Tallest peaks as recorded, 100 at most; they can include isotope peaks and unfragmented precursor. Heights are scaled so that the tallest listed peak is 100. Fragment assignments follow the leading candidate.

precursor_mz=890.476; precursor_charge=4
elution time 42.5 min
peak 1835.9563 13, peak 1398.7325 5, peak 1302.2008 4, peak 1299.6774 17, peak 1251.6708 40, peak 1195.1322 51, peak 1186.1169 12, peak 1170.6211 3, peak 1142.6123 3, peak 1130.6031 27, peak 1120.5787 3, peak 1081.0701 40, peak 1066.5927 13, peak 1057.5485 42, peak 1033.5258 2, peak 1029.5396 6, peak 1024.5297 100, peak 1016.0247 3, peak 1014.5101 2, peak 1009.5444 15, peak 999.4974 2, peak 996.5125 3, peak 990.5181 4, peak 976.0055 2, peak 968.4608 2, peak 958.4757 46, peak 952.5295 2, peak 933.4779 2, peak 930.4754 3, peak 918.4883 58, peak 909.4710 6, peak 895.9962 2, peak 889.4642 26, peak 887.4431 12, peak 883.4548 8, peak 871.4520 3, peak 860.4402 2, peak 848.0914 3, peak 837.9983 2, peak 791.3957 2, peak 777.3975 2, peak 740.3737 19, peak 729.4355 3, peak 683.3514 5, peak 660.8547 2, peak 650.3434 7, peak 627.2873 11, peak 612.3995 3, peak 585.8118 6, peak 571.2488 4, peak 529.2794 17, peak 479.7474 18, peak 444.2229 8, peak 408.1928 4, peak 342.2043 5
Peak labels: 408.1928 [y3 +TC(+57.02)K], 571.2488 [y4 +Y], 1835.9563 [y15], 918.4883 [y15++], 976.0055 [y16++ +D], 1024.5297 [y17++ +P], 683.3514 [y17+++], 1081.0701 [y18++ +I], 1130.6031 [y19++ +V], 1195.1322 [y20++ +E], 1251.6708 [y21++ +I], 627.2873 [b7], 740.3737 [b8 +L], 887.4431 [b9 +F], 444.2229 [b9++], 958.4757 [b10 +A], 479.7474 [b10++], 1057.5485 [b11 +V], 529.2794 [b11++], 1170.6211 [b12 +I], 585.8118 [b12++], 1299.6774 [b13 +E], 650.3434 [b13++], 1398.7325 [b14 +V], 909.4710 [y15-H2O++], 1016.0247 [y17-NH3++], 1186.1169 [y20-H2O++], 930.4754 [a10], 342.2043 [internal-VIE]
Rank 1: RGGSPGDLFAVIEVIPDPVLKRDDTNILYTC(+57.02)K
Match probability: 90%
Mods: carbamidomethylation on C31; Backbone bonds with an ion: 13 of 31; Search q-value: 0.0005; Neutral mass: 3557.875 Da

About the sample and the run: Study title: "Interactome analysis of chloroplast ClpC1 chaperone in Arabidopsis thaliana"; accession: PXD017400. Origin (species): Arabidopsis thaliana. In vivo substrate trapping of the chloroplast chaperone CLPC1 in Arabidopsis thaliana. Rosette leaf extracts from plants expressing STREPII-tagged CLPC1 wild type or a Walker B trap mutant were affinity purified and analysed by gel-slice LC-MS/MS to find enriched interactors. The protease here was trypsin. Mass spectrometer used: Q Exactive.